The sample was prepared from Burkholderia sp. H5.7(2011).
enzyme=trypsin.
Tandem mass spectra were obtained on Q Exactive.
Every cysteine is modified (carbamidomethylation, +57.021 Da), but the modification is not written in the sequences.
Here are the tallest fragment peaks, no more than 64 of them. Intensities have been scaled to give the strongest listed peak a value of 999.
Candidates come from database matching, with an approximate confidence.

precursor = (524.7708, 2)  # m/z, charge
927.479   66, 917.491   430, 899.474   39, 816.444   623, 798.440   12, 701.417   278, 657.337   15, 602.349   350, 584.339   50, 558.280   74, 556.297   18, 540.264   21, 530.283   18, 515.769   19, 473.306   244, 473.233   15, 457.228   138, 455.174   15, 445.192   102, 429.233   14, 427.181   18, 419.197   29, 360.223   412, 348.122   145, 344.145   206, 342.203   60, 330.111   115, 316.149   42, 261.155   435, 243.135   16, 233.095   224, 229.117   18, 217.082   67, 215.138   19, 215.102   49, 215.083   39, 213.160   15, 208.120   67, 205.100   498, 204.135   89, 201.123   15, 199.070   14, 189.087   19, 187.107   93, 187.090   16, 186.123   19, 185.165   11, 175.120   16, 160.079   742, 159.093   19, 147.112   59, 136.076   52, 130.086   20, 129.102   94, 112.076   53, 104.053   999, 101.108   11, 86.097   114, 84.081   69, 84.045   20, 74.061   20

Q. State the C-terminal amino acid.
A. Lysine, written K.

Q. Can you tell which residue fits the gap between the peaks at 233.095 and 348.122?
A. The gap equals 115.027 and corresponds to aspartate (D), which has a residue mass of 115.027.

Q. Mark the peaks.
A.
imm. T 74.061
imm. E-H2O 84.045
imm. K-NH3 84.081
imm. L/I 86.097
imm. K 101.108
imm. M 104.053
y(1)-H2O 129.102
y(1)-NH3 130.086
y(1) 147.112
internal IV-CO 185.165
y(2)-H2O 186.123
y(2)-NH3 187.107
internal TD-CO 189.087
internal TD-H2O 199.070
internal VE-CO 201.123
y(2) 204.135
a(2) 205.100
internal IV 213.160
b(2)-H2O 215.083
internal DV 215.102
internal EI-CO 215.138
internal TD 217.082
internal VE 229.117
b(2) 233.095
internal EI 243.135
y(3) 261.155
internal TDV 316.149
b(3)-H2O 330.111
y(7)-H2O++ 342.203
internal DVE 344.145
b(3) 348.122
y(4) 360.223
internal TDVE 445.192
internal DVEI 457.228
y(5) 473.306
precursor-H2O++ 515.769
y(6)-H2O 584.339
y(6) 602.349
y(7) 701.417
y(8)-H2O 798.440
y(8) 816.444
y(9)-H2O 899.474
y(9) 917.491

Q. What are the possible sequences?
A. MTDVEIVGGK (firm)

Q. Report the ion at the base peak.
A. Ion imm. M is the peak at m/z 104.053: the immonium ion of methionine.

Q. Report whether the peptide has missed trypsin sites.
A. None.

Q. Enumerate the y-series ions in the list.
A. y1, y2, y3, y4, y5, y6, y7, y8 and y9.

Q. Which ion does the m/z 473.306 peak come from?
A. The peak at m/z 473.306 comes from y(5), that is, the last 5 residues (IVGGK), charge 1+.